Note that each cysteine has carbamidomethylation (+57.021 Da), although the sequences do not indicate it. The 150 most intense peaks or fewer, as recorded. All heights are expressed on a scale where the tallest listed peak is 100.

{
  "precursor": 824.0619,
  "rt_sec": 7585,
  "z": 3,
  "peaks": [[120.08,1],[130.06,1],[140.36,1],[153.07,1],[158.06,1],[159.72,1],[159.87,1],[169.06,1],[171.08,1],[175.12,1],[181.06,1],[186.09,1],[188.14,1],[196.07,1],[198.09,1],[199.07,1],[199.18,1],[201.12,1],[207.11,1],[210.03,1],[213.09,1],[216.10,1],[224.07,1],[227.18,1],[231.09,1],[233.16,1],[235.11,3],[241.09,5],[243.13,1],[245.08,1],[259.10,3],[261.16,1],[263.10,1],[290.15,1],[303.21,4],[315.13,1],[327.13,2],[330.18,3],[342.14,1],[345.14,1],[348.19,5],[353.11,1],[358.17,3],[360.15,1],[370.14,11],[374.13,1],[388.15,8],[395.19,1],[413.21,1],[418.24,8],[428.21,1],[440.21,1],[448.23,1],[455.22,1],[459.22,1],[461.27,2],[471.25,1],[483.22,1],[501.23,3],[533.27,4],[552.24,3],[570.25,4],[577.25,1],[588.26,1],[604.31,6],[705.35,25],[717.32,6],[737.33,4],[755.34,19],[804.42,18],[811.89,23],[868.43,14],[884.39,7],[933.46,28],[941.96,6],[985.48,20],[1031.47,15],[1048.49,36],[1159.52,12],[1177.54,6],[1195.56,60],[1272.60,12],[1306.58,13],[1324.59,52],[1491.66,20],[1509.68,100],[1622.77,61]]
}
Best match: (+43.01)-NTEISFILGQEFDEVTADDRK, very likely
Formula: C106H164N28O40; Error: -0.8 ppm; Matched intensity: 88%; Backbone bonds with an ion: 18 of 20; Residues whose order the peaks leave open: G9-Q10, R20-K21
Fragment annotation:
303.21: y2
418.24: y3
533.27: y4
604.31: y5
705.35: y6
804.42: y7
933.46: y8
1048.49: y9
1195.56: y10
1324.59: y11
1509.68: y13
755.34: y13++
1622.77: y14
811.89: y14++
868.43: y15++
941.96: y16++
985.48: y17++
158.06: b1
259.10: b2
388.15: b3
501.23: b4
588.26: b5
1031.47: y9-NH3
1177.54: y10-H2O
1306.58: y11-H2O
241.09: b2-H2O
370.14: b3-H2O
483.22: b4-H2O
570.25: b5-H2O
717.32: b6-H2O
130.06: a1
360.15: a3
186.09: internal GQ
199.18: internal IL-CO
201.12: internal IS
207.11: internal SF-CO
227.18: internal IL
233.16: internal FI-CO
235.11: internal SF
243.13: internal EI
245.08: internal DE
261.16: internal FI
263.10: internal FD
315.13: internal GQE
330.18: internal ISF-H2O
348.19: internal ISF
428.21: internal LGQE
461.27: internal ISFI
120.08: immonium F

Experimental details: Source species: Homo sapiens. Experimental condition: clinical group: ovarian cancer metastasis; extract: ECM enrichment, urea solubilization, trypsin digest. Enzyme: trypsin. Instrument: Q Exactive.